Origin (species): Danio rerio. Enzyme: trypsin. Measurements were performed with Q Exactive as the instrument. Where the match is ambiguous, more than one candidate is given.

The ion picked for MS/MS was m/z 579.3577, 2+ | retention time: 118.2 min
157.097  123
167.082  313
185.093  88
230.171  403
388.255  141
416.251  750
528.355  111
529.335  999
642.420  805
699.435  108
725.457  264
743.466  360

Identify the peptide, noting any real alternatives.
  (+229.16)-WILTPSVL (probable)
  (+229.16)-WILTPSVI (outside chance)
These differ only by I and L, which have the same mass.

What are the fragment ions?
157.097 internal PS-CO
167.082 internal PS-H2O
185.093 internal PS
230.171 intact tag
388.255 a1
416.251 b1
529.335 b2
642.420 b3
725.457 b4-H2O
743.466 b4

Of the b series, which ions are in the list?
b1, b2, b3 and b4.

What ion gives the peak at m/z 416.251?
m/z 416.251 is identified as b1, representing the first residue (W), charge 1+.

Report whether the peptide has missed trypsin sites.
None present.